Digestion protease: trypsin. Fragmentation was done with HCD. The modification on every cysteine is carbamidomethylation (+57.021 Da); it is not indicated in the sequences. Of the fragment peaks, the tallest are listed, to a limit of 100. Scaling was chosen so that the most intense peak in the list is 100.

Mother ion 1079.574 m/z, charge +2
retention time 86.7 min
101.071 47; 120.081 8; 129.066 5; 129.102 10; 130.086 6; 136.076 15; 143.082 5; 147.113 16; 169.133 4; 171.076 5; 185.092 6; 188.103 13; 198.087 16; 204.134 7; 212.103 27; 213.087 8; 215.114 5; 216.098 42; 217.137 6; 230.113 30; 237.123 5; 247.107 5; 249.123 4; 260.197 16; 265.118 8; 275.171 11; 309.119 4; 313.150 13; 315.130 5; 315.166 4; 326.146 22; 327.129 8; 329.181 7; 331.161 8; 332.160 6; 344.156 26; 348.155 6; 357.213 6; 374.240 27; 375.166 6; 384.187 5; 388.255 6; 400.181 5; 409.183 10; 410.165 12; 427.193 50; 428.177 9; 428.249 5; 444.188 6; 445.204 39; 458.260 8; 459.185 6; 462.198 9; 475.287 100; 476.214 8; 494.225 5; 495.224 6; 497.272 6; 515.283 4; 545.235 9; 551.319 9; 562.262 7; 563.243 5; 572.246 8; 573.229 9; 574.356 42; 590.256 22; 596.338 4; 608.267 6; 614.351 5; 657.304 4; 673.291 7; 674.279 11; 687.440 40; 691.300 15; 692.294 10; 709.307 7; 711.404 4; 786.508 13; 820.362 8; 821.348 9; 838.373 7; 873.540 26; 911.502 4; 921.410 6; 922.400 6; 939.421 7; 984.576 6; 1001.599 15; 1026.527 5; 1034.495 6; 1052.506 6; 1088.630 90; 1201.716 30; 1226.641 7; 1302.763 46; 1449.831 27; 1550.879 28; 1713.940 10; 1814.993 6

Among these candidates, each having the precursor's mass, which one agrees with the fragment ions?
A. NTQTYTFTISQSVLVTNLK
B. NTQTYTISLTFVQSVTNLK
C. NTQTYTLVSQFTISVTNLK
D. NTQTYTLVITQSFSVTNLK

Select A (NTQTYTFTISQSVLVTNLK). b and y ions matched in the spectrum: 20 for A, 14 for B, 14 for C and 14 for D.

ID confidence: 0.99
Peak annotations:
* 101.071 = imm Q
* 120.081 = imm F
* 129.102 = y1-H2O
* 130.086 = y1-NH3
* 136.076 = imm Y
* 147.113 = y1
* 188.103 = a2
* 198.087 = b2-H2O
* 212.103 = int(TQ-H2O)
* 216.098 = b2
* 230.113 = int(TQ)
* 237.123 = int(TY-CO)
* 247.107 = int(TY-H2O)
* 249.123 = int(TF)
* 260.197 = y2
* 265.118 = int(TY)
* 313.150 = int(TQT-H2O)
* 315.166 = int(QSV)
* 326.146 = b3-H2O
* 327.129 = b3-NH3
* 329.181 = int(ISQ)
* 331.161 = int(TQT)
* 344.156 = b3
* 357.213 = y3-NH3
* 374.240 = y3
* 427.193 = b4-H2O
* 428.177 = b4-NH3
* 428.249 = int(QSVL)
* 445.204 = b4
* 458.260 = y4-NH3
* 475.287 = y4
* 494.225 = int(TQTY)
* 574.356 = y5
* 590.256 = b5-H2O
* 608.267 = b5
* 687.440 = y6
* 691.300 = b6-H2O
* 692.294 = b6-NH3
* 786.508 = y7
* 838.373 = b7-H2O
* 873.540 = y8
* 939.421 = b8-H2O
* 984.576 = y9-NH3
* 1001.599 = y9
* 1052.506 = b9-H2O
* 1088.630 = y10
* 1201.716 = y11
* 1302.763 = y12
* 1449.831 = y13
* 1550.879 = y14
* 1713.940 = y15
* 1814.993 = y16